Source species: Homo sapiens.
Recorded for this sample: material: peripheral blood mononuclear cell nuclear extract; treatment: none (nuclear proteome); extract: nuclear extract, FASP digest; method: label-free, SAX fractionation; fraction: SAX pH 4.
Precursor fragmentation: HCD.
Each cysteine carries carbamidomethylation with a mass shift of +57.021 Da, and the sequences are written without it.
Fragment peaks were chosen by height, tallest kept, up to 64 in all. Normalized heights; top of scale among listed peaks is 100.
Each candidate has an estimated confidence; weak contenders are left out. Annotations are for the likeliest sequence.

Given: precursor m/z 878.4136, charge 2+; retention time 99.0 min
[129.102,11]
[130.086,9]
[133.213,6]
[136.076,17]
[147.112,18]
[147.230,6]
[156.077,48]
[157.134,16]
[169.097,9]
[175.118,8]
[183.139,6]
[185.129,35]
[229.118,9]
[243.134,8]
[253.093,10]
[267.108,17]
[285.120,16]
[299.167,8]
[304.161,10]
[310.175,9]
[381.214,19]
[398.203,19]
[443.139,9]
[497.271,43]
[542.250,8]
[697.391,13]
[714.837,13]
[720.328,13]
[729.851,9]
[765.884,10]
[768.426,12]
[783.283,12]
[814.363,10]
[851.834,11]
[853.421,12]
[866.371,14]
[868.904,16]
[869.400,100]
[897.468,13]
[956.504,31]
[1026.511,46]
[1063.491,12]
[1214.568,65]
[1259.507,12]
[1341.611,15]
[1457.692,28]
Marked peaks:
156.077,y1
285.120,y2
398.203,y3
497.271,y4
697.391,y6
768.426,y7
897.468,y8
1026.511,y9
1214.568,y11
185.129,b2
267.108,y2-H2O
720.328,y14-H2O^2
1341.611,b14-NH3
157.134,a2
243.134,internal IE
Putative IDs: {"LANGGEGMEEATVVIEH": 0.99}
Modifications: none | Formula: C73H118N20O28S | Cleavages seen: 10 of 16 | From protein: Selenoprotein H (SELENOH, Q8IZQ5) | Location: 24-40 | Measured neutral mass: 1754.813 Da